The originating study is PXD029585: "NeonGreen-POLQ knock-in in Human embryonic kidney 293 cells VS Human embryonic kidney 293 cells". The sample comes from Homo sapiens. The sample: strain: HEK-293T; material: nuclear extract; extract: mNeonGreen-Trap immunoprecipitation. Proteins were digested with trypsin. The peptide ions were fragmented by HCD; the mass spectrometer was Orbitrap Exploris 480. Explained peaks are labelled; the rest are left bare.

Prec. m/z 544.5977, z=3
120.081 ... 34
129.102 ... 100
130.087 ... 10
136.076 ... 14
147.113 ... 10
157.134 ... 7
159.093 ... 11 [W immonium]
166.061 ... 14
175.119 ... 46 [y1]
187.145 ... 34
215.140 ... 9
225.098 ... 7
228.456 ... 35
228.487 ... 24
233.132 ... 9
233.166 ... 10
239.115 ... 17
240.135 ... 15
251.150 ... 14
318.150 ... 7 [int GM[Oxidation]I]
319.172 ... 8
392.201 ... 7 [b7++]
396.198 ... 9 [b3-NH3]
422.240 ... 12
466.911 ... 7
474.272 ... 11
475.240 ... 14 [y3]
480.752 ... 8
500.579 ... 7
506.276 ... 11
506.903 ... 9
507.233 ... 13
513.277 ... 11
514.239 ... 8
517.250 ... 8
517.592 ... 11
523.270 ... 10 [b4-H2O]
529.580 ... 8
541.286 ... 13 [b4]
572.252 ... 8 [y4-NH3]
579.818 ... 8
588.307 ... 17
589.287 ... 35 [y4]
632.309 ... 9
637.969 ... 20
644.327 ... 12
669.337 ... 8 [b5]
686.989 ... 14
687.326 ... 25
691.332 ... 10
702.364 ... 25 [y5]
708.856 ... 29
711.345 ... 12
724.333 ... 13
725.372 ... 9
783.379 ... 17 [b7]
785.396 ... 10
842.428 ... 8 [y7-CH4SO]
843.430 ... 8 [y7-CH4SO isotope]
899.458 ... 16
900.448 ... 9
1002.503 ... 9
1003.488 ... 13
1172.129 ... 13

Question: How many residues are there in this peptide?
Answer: It contains 13 residues.

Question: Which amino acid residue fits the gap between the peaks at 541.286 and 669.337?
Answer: gap=128.051; residue=glutamine (Q); residue mass=128.059

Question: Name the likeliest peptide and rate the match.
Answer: QRQQQGGM[Oxidation]INWNR, 99%

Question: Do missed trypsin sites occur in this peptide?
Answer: 1, namely after R2.